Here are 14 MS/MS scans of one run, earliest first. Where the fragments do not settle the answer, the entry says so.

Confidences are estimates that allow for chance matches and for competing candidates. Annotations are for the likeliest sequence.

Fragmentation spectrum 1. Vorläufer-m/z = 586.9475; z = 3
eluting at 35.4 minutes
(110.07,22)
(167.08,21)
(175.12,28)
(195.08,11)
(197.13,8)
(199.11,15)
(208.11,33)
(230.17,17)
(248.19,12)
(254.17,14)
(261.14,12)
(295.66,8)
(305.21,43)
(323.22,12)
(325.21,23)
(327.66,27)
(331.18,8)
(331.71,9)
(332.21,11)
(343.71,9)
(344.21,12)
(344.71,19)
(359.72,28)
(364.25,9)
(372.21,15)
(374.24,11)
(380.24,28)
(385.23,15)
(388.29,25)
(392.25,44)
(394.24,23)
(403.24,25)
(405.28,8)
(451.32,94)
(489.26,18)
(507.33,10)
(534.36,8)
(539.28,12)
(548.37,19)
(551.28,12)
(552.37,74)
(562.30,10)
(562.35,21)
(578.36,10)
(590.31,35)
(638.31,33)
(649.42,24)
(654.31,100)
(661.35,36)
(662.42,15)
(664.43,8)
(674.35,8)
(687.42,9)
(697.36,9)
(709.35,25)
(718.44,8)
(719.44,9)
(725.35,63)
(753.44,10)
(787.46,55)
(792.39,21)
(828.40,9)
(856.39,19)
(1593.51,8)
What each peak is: b3 (654.31); y1 (451.32); y2 (552.37); b4 (725.35); b1 (392.25); whole tag (305.21); b4-CH4SO (661.35); b3-CH4SO (590.31); y4-H3PO4²⁺ (359.72); y5-H3PO4²⁺ (403.24); y3 (649.42); y3²⁺ (325.21); b5-CH4SO (792.39); b5 (856.39); b2 (539.28); a1 (364.25); y4-H3PO4 (718.44); y2-H2O (534.36)
Proposed sequence: (+304.21)-SM(+15.99)DAMSS(+79.97)PTK(+304.21) (confidence 98%)
Monoisotopic mass: 1757.8226 Da
Error: -1.1 ppm

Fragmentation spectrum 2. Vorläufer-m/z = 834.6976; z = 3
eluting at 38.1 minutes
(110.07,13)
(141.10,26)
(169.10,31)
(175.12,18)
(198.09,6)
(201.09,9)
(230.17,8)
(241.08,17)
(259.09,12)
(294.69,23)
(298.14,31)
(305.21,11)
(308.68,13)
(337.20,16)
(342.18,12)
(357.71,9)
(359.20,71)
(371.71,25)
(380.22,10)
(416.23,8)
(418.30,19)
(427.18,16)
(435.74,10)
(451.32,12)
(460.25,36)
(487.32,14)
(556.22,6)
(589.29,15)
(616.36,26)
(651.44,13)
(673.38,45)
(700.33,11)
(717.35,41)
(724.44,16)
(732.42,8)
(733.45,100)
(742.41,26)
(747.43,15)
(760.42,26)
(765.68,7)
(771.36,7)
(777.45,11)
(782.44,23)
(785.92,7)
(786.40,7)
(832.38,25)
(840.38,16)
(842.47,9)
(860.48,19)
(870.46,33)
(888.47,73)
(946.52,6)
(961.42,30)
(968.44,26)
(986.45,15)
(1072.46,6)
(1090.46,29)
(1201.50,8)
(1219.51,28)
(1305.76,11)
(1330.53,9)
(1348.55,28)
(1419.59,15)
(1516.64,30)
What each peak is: b6-H3PO4 (888.47); y3 (359.20); b4-H3PO4 (673.38); y6 (717.35); y4 (460.25); internal-PA (169.10); internal-PAE (298.14); y8 (961.42); y13 (1516.64); y9 (1090.46); y11 (1348.55); y10 (1219.51); b5-H3PO4 (760.42); b3-H3PO4 (616.36); internal-PA-CO (141.10); b6-H2O (968.44); y7 (832.38); b1 (418.30); y1 (175.12); internal-EE-H2O (241.08); internal-PAEE (427.18); b5-H2O (840.38); y12 (1419.59); y5 (589.29); b6 (986.45); b2-H3PO4 (487.32); internal-EE (259.09); y3-NH3 (342.18); whole tag (305.21); y6-NH3 (700.33); y11-H2O (1330.53); internal-AE (201.09); y10-H2O (1201.50); b4 (771.36); internal-PAEEE (556.22); y9-H2O (1072.46)
Proposed sequence: (+304.21)-LS(+79.97)EGSQPAEEEEDQETPSR (confidence 99%)
Monoisotopic mass: 2501.0767 Da
Error: -2.3 ppm

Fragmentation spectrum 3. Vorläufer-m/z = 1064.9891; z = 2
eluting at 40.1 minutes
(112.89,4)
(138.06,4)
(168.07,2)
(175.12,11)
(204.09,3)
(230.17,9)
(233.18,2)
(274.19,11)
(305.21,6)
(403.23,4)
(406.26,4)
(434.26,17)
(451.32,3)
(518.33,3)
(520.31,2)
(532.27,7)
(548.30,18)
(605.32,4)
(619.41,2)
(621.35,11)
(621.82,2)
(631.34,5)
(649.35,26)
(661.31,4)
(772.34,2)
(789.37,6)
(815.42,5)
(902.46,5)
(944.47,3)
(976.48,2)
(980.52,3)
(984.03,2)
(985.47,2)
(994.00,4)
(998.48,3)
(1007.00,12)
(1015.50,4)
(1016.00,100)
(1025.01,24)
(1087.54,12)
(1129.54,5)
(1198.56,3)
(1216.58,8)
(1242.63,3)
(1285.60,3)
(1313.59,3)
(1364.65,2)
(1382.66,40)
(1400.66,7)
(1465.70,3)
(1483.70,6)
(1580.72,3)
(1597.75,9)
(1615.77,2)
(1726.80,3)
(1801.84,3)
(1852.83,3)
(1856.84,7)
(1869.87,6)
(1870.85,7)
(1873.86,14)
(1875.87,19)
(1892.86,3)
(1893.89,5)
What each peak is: precursor-H3PO4²⁺ (1016.00); y12-H3PO4 (1382.66); b3 (649.35); b2 (548.30); b1 (434.26); y9 (1087.54); y2 (274.19); a3 (621.35); y1 (175.12); y14-H3PO4 (1597.75); y10 (1216.58); y4 (532.27); y13-H3PO4 (1483.70); whole tag (305.21); y6 (789.37); y7 (902.46); b5-H3PO4 (815.42); b3-H2O (631.34); b8-H3PO4 (1129.54); y5 (661.31); b7-H3PO4 (1015.50); y3 (403.23); a1 (406.26); y11-H3PO4 (1285.60); b6-H3PO4 (944.47); y10-H2O (1198.56); b9-H3PO4 (1242.63); y8-H2O (998.48); a2 (520.31); y6-NH3 (772.34)
Proposed sequence: (+304.21)-ENTPS(+79.97)EANLQEEEVR (confidence 95%)
Monoisotopic mass: 2127.9646 Da
Error: -0.5 ppm

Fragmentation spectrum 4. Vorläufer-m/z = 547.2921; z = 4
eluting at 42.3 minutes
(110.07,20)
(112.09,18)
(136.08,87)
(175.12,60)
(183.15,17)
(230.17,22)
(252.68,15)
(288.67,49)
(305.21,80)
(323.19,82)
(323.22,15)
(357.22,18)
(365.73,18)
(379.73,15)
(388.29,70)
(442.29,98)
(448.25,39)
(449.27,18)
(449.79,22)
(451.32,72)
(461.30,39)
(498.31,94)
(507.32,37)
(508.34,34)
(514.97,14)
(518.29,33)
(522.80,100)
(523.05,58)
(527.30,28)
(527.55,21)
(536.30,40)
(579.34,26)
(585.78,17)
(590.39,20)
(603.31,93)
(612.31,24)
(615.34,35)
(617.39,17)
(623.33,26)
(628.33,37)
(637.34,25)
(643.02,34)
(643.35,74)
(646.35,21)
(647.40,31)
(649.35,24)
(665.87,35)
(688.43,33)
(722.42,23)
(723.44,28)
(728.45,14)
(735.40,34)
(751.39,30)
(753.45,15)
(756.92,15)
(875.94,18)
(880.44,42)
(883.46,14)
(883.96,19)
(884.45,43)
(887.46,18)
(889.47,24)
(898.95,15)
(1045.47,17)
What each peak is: precursor-H3PO4⁴⁺ (522.80); y4²⁺ (442.29); b9-H3PO4²⁺ (603.31); immonium Y (136.08); b3-H3PO4²⁺ (323.19); whole tag (305.21); y1 (175.12); precursor-H3PO4⁴⁺ iso1 (523.05); b2²⁺ (288.67); y9²⁺ (665.87); y8²⁺ (615.34); y2-NH3 (590.39); immonium R-NH3 (112.09); y3-NH3 (753.45); y11-H3PO4²⁺ (756.92); b4-H3PO4²⁺ (379.73)
Proposed sequence: (+304.21)-RDS(+79.97)LTGSSDLYK(+304.21)R (confidence 99%)
Monoisotopic mass: 2185.1389 Da
Error: +0.2 ppm

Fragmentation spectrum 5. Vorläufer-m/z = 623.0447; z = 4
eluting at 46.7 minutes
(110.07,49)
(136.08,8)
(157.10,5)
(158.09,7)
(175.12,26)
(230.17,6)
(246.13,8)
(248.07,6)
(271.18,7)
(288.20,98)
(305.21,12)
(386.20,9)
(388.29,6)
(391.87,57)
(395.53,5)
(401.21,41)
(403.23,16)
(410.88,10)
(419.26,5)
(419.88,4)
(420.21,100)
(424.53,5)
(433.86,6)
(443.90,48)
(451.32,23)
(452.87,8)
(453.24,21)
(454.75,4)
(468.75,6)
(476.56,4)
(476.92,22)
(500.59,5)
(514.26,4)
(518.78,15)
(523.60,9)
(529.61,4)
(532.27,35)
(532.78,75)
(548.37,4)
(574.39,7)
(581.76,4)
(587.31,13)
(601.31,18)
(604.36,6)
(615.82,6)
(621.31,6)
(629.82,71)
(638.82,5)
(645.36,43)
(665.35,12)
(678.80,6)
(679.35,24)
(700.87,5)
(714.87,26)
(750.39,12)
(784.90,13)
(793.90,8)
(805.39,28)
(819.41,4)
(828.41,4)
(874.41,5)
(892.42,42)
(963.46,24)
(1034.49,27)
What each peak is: y2 (288.20); b6-H3PO4²⁺ (532.78); b8-H3PO4²⁺ (629.82); immonium H (110.07); y5 (645.36); y7 (892.42); y4 (532.27); y6 (805.39); y9 (1034.49); b10-H3PO4²⁺ (714.87); y1 (175.12); b9-H3PO4²⁺ (679.35); y8 (963.46); b7-H3PO4²⁺ (601.31); y3 (403.23); b11-H3PO4²⁺ (750.39); whole tag (305.21); y3-NH3 (386.20); b8³⁺ (452.87); b12-H3PO4²⁺ (793.90); immonium Y (136.08); y2-NH3 (271.18); y1-NH3 (158.09); b7³⁺ (433.86); internal-SC(+57.02) (248.07); b5-H3PO4²⁺ (468.75); b8²⁺ (678.80); y7-H2O (874.41); b1 (419.26); internal-GV (157.10); b6²⁺ (581.76); y4-H2O (514.26)
Proposed sequence: (+304.21)-NYS(+79.97)REQHGVAASC(+57.02)LEDLR (confidence 99%)
Monoisotopic mass: 2488.1491 Da
Error: +0.2 ppm

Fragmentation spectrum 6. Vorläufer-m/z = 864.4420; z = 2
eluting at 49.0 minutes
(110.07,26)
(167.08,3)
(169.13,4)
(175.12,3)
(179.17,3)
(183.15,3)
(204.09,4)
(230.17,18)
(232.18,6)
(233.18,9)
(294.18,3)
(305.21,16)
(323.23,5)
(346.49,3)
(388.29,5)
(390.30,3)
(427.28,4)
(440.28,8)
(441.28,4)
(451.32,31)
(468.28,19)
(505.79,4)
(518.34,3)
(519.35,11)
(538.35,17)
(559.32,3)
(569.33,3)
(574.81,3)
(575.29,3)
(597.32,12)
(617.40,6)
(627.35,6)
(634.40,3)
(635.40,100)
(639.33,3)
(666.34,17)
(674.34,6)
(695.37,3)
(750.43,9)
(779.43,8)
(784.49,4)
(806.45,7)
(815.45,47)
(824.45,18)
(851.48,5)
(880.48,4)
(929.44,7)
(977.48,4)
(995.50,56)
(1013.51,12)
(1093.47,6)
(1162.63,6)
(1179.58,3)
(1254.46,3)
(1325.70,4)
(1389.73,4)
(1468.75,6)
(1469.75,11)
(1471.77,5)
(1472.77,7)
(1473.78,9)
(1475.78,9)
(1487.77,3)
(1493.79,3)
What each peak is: y3 (635.40); b6-H3PO4 (995.50); precursor-H3PO4²⁺ (815.45); y1 (451.32); b1 (468.28); b3-H3PO4 (666.34); y2 (538.35); whole tag (305.21); b2 (597.32); y4 (750.43); a1 (440.28); b4-H3PO4 (779.43); b6 (1093.47); y3-H2O (617.40); y8-H3PO4 (1162.63); y5 (851.48); b5-H3PO4 (880.48); a2 (569.33); b8-H3PO4 (1179.58)
Proposed sequence: (+304.21)-YES(+79.97)LTDPSK(+304.21) (confidence 99%)
Monoisotopic mass: 1726.8676 Da
Error: +1.1 ppm

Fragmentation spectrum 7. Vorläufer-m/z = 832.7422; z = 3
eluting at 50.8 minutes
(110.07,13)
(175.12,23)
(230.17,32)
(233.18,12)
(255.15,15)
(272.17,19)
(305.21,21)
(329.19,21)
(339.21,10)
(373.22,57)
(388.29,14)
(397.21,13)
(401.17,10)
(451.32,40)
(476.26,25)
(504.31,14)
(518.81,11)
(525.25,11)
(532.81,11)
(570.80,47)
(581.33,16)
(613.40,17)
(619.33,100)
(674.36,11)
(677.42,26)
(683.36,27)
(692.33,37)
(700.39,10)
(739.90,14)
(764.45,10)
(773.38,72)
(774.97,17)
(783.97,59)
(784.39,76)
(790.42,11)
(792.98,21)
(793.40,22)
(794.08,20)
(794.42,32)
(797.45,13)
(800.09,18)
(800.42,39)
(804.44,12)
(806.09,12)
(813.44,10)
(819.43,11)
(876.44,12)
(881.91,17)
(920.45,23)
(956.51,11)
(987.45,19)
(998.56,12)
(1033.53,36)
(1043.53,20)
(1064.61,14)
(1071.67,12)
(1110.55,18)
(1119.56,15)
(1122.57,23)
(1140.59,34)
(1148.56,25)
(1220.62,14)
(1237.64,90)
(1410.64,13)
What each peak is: y7 (773.38); y3 (373.22); precursor-H3PO4³⁺ iso1 (800.42); y9 (1033.53); b7-H3PO4²⁺ (683.36); y10 (1148.56); y1 (175.12); y8 (920.45); whole tag (305.21); y2 (272.17); precursor-H3PO4³⁺ (800.09); y2-NH3 (255.15); b8-H3PO4²⁺ (739.90); b4-H3PO4²⁺ (504.31); internal-PTSD (401.17); b9-H3PO4²⁺ (813.44)
Proposed sequence: (+304.21)-K(+304.21)NSS(+79.97)QDDLFPTSDTPR (confidence 55%); or (+304.21)-K(+304.21)NS(+79.97)SQDDLFPTSDTPR (confidence 35%)

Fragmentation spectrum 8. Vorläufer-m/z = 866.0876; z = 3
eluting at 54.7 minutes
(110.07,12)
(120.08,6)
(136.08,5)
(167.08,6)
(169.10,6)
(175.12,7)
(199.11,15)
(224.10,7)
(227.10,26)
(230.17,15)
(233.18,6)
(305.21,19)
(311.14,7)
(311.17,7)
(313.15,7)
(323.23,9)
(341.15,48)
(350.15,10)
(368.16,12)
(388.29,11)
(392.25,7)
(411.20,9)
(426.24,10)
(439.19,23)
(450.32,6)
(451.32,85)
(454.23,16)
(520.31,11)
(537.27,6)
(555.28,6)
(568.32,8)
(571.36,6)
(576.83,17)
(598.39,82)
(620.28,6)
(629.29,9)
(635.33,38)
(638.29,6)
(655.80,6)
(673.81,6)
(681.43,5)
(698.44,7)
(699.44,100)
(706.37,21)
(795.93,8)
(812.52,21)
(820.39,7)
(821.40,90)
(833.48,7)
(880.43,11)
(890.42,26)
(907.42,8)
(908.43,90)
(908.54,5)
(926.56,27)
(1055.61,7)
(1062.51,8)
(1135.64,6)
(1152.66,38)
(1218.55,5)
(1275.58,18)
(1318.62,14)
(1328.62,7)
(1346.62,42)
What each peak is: y3 (699.44); b6 (908.43); b5 (821.40); y1 (451.32); y2 (598.39); internal-PEN (341.15); b12-H3PO4 (1346.62); b3 (635.33); y7 (1152.66); y5 (926.56); internal-PE (227.10); b6-H2O (890.42); b4 (706.37); y4 (812.52); whole tag (305.21); b11-H3PO4 (1275.58); y7²⁺ (576.83); internal-PENL (454.23); internal-PE-CO (199.11); a6 (880.43); b2 (520.31); y7-NH3²⁺ (568.32); y13-H3PO4²⁺ (795.93); b8 (1062.51); y6 (1055.61); internal-SGAP (313.15); b1 (392.25); immonium F (120.08); internal-PENLT (555.28); internal-AP (169.10); y7-NH3 (1135.64); b10-H3PO4 (1218.55); y3-H2O (681.43)
Proposed sequence: (+304.21)-SQDADSPGS(+79.97)SGAPENLTFK(+304.21) (confidence 50%); or (+304.21)-SQDADSPGSS(+79.97)GAPENLTFK(+304.21) (confidence 45%)

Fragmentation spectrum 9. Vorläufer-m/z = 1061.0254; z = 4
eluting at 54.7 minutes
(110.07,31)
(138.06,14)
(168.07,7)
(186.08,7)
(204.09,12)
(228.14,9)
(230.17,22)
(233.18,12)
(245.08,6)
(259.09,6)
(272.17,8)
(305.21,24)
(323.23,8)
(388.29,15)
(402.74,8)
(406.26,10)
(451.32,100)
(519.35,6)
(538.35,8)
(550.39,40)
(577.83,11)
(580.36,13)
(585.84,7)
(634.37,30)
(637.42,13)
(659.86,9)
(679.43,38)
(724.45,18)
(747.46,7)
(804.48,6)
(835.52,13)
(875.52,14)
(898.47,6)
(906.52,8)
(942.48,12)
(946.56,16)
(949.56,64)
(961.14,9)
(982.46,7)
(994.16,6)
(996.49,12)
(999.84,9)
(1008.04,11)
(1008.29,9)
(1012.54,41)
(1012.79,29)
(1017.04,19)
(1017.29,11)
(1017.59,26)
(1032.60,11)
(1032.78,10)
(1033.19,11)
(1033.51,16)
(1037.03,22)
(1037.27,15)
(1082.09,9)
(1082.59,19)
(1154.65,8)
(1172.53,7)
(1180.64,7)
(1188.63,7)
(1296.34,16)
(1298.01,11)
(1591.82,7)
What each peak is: y1 (451.32); y6 (949.56); y2 (550.39); immonium H (110.07); b3 (634.37); b8 (1017.59); whole tag (305.21); b16-H3PO4²⁺ iso1 (1082.59); y4 (724.45); b7 (946.56); b6 (875.52); y3 (637.42); b9²⁺ (577.83); y7-H3PO4 (1032.60); b1 (406.26); b16-H3PO4²⁺ (1082.09); b9 (1154.65); b4 (747.46); y15-NH3²⁺ (982.46); b5 (804.48); b2 (519.35)
Proposed sequence: (+304.21)-TIDLGAAAHYTGDK(+304.21)AS(+79.97)PDQNASTHT(+79.97)PQSSVK(+304.21) (confidence 55%); or (+304.21)-TIDLGAAAHYT(+79.97)GDK(+304.21)ASPDQNASTHT(+79.97)PQSSVK(+304.21) (confidence 10%); or (+304.21)-TIDLGAAAHYTGDK(+304.21)AS(+79.97)PDQNAS(+79.97)THTPQSSVK(+304.21) (confidence 5%); or (+304.21)-TIDLGAAAHYTGDK(+304.21)ASPDQNAS(+79.97)THT(+79.97)PQSSVK(+304.21) (confidence 5%)

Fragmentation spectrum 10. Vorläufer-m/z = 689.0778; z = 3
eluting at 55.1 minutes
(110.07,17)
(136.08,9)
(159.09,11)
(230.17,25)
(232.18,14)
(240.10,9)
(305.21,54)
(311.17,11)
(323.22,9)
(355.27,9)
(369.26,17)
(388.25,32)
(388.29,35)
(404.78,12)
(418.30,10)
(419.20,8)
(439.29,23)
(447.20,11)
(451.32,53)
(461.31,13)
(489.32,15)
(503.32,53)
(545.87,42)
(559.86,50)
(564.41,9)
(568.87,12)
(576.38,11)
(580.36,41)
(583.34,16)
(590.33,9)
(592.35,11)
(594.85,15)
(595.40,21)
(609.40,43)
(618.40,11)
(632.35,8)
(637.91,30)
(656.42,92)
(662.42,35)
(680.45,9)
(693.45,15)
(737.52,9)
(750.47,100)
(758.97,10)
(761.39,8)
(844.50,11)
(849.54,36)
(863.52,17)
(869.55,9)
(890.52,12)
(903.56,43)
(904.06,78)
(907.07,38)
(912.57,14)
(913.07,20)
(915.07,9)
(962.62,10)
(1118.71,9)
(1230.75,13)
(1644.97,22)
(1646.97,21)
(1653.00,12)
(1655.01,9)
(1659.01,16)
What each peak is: y4 (750.47); precursor-H3PO4³⁺ (656.42); whole tag (305.21); b4-H3PO4²⁺ (503.32); y1 (451.32); b5-H3PO4²⁺ (559.86); b6-H3PO4²⁺ (609.40); y2 (580.36); y5 (849.54); b7-H3PO4²⁺ (637.91); b3-H3PO4²⁺ (439.29); b1²⁺ (369.26); y3 (693.45); y9-H3PO4 (1230.75); b2²⁺ (404.78); b9-H3PO4²⁺ (758.97); y6 (962.62); b1 (737.52); b5-H3PO4 (1118.71)
Proposed sequence: (+304.21)-K(+304.21)AS(+79.97)QLVGIEK(+304.21) (confidence 99%)
Monoisotopic mass: 2064.2166 Da
Error: -2.4 ppm

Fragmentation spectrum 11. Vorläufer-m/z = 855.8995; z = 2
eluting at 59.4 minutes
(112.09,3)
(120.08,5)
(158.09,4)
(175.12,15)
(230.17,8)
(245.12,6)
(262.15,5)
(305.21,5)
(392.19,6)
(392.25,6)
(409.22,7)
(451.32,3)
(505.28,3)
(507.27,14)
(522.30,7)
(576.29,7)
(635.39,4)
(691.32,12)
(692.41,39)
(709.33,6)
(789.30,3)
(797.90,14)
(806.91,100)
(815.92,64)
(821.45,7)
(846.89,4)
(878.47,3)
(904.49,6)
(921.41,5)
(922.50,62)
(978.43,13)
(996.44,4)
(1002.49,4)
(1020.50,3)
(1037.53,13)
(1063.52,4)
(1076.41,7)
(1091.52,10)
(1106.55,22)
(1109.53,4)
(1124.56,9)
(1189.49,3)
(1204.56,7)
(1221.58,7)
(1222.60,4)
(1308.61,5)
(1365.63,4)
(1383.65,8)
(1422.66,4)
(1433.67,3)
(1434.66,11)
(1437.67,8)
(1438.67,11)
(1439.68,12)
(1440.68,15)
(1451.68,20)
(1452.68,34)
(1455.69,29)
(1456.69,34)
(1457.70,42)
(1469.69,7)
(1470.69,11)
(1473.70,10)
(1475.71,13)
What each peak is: precursor-H3PO4²⁺ (806.91); y8 (922.50); y6 (692.41); y10-H3PO4 (1106.55); y1 (175.12); b2 (507.27); y9 (1037.53); b7-H3PO4 (978.43); b4-H3PO4 (691.32); b8-H3PO4 (1091.52); y7 (821.45); y3 (409.22); y11-H3PO4 (1221.58); y4 (522.30); b3-H3PO4 (576.29); b7 (1076.41); y3-NH3 (392.19); y8-H2O (904.49); y2-NH3 (245.12); b1 (392.25); whole tag (305.21); y2 (262.15); immonium F (120.08); b6-H3PO4 (921.41); precursor-H2O²⁺ (846.89); y5 (635.39); y1-NH3 (158.09); b8 (1189.49); b4 (789.30); y9-NH3 (1020.50); y4-NH3 (505.28); immonium R-NH3 (112.09)
Proposed sequence: (+304.21)-SDS(+79.97)DTEGLLFSR (confidence 99%)
Monoisotopic mass: 1709.7834 Da
Error: +0.6 ppm

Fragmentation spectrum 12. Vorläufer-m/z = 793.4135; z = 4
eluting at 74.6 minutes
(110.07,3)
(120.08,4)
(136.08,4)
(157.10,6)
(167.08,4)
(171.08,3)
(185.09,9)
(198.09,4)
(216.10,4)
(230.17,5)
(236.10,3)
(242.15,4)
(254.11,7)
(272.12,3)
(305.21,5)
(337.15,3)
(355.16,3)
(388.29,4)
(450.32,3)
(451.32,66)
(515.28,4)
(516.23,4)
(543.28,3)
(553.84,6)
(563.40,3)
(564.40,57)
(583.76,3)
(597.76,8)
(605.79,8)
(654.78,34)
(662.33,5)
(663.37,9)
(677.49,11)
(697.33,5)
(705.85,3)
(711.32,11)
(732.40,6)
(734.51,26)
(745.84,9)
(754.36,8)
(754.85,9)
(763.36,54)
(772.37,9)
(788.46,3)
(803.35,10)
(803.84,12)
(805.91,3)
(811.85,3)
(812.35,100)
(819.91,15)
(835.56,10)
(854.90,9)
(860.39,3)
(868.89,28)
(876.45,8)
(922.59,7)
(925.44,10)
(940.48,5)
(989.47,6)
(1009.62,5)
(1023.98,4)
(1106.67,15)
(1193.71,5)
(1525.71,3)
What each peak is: b12²⁺ (812.35); y1 (451.32); y2 (564.40); b12-H3PO4²⁺ (763.36); b9²⁺ (654.78); b13²⁺ (868.89); y4 (734.51); b13-H3PO4²⁺ (819.91); y8 (1106.67); b12-NH3²⁺ (803.84); b10²⁺ (711.32); y3 (677.49); b12-H2O²⁺ (803.35); y5 (835.56); b14²⁺ (925.44); internal-SP (185.09); b11-H2O²⁺ (745.84); b3 (663.37); b9-H3PO4²⁺ (605.79); b8²⁺ (597.76); b6-H3PO4 (876.45); y6 (922.59); internal-SPS-H2O (254.11); internal-SP-CO (157.10); b15²⁺ (989.47); y8²⁺ (553.84); b4-H3PO4 (732.40); b10-H3PO4²⁺ (662.33); b15-H3PO4²⁺ (940.48); y9 (1193.71); whole tag (305.21); y7 (1009.62); b7²⁺ (516.23); internal-QS (216.10); internal-IQ (242.15); internal-SP-H2O (167.08); b16-H2O²⁺ (1023.98); internal-QS-H2O (198.09); immonium Y (136.08); b12-H3PO4 (1525.71); internal-SPS (272.12); internal-PSSTGL (543.28); b13-NH3²⁺ (860.39); b11-H3PO4²⁺ (705.85)
Proposed sequence: (+304.21)-RSDS(+79.97)SGGYNLSDIIQSPSSTGLLK(+304.21) (confidence 50%); or (+304.21)-RSDSS(+79.97)GGYNLSDIIQSPSSTGLLK(+304.21) (confidence 45%)

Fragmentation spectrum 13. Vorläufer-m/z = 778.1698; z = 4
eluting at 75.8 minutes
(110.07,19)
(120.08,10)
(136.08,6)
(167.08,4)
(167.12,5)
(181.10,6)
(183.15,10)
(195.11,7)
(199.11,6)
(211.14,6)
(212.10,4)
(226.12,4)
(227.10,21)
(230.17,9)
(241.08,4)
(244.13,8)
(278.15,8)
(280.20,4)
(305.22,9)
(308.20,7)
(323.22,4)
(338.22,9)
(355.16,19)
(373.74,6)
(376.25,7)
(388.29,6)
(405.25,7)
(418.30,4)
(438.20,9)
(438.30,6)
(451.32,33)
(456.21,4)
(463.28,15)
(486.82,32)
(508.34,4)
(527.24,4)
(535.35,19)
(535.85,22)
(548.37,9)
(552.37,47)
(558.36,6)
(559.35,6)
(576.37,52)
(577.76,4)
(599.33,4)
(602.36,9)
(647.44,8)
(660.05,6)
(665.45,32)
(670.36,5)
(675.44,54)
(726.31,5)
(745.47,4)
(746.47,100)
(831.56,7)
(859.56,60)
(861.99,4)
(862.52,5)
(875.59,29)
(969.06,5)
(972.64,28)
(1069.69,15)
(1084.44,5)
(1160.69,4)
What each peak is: b5 (746.47); b6 (859.56); b4 (675.44); b3 (576.37); y2 (552.37); y1 (451.32); y6²⁺ (486.82); y3 (665.45); y5 (875.59); y6 (972.64); y7²⁺ iso1 (535.85); internal-PE (227.10); internal-PEQ (355.16); y7²⁺ (535.35); y7 (1069.69); b2 (463.28); internal-LP-CO (183.15); whole tag (305.22); a3 (548.37); y3-H2O (647.44); b1 (376.25); internal-PPPL (405.25); internal-PPL (308.20); a6 (831.56); internal-PP (195.11); internal-PE-CO (199.11); b3-H2O (558.36); y5²⁺ (438.30); internal-LP (211.14); internal-PP-CO (167.12); internal-PEQTA (527.24); internal-PEQT (456.21)
Proposed sequence: (+304.21)-ASLVALPEQTASEEET(+79.97)PPPLLTK(+304.21) (confidence 40%); or (+304.21)-ASLVALPEQTAS(+79.97)EEETPPPLLTK(+304.21) (confidence 35%); or (+304.21)-ASLVALPEQT(+79.97)ASEEETPPPLLTK(+304.21) (confidence 25%)

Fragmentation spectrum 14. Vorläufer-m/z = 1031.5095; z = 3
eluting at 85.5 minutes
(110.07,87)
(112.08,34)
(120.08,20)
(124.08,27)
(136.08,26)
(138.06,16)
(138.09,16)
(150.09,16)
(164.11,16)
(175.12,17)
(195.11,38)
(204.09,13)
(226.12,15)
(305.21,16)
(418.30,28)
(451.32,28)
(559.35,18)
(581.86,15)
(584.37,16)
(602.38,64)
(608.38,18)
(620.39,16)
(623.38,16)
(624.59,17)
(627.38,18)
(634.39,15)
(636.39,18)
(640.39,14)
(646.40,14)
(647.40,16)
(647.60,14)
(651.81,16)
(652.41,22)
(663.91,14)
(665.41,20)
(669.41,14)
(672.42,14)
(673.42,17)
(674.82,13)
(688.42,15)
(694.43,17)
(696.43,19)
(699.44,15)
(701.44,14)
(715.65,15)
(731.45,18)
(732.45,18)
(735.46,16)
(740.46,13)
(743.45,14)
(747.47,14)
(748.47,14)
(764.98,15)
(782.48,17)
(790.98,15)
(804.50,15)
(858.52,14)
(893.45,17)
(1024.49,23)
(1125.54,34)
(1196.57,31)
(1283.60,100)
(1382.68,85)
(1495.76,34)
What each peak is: y12 (1283.60); immonium H (110.07); y13 (1382.68); b3-H2O (602.38); y14 (1495.76); y10 (1125.54); y11 (1196.57); b1 (418.30); immonium Y (136.08); y9 (1024.49); y8 (893.45); y1 (175.12); whole tag (305.21); b3 (620.39); b4-H2O (699.44)
Proposed sequence: (+304.21)-LTTPT(+79.97)YGDLNHLVSATMSGVTTC(+57.02)LR (confidence 40%); or (+304.21)-LTT(+79.97)PTYGDLNHLVSATMSGVTTC(+57.02)LR (confidence 30%); or (+304.21)-LTTPTY(+79.97)GDLNHLVSATMSGVTTC(+57.02)LR (confidence 15%)

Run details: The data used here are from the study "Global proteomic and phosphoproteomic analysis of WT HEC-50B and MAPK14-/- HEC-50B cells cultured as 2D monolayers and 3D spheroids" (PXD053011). Organism of origin: Homo sapiens. The sample: strain: HEC-50B; material: cells; time: 12 days culture; extract: phosphopeptides (Fe-NTA enrichment); mixed conditions: wild type and MAPK14 knockout, 2D monolayer and 3D spheroid; fraction: 1. Protein cleavage by trypsin. Fragmentation: HCD; instrument: Orbitrap Exploris 480.